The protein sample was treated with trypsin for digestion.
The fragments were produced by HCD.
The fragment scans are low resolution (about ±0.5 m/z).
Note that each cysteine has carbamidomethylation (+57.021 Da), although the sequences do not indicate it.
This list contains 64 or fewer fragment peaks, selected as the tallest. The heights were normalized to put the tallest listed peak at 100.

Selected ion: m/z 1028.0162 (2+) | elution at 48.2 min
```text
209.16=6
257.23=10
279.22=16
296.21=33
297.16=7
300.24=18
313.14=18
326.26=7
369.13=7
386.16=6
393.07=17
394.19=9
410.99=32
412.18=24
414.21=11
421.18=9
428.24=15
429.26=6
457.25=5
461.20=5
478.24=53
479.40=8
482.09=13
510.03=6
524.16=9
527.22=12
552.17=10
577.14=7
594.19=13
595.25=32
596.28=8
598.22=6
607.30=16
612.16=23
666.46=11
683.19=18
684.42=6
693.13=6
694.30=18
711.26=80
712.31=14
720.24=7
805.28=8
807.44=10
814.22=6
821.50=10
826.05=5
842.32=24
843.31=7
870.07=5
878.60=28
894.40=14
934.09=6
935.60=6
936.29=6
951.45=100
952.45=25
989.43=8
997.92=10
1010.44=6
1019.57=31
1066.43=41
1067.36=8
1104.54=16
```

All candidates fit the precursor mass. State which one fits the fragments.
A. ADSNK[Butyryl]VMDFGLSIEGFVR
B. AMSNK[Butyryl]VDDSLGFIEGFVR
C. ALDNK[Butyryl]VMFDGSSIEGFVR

Which one? C, ALDNK[Butyryl]VMFDGSSIEGFVR. Count the b and y ions that match: 5 for A, 7 for B and 18 for C.

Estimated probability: 0.90
Explained peaks: b3 (300.24), a4 (386.16), b4 (414.21), y3 (421.18), y4-17 (461.20), y4 (478.24), y4 13C (479.40), b5-18 (594.19), b5-17 (595.25), b5-17 13C (596.28), y11-18(2+) (598.22), y5 (607.30), b5 (612.16), b6-17 (694.30), b6 (711.26), b6 13C (712.31), y6 (720.24), y7 (807.44), y14(2+) (821.50), b7 (842.32), b7 13C (843.31), y15(2+) (878.60), y8 (894.40), y9 (951.45), y9 13C (952.45), b8 (989.43), y10 (1066.43), y10 13C (1067.36), b9 (1104.54)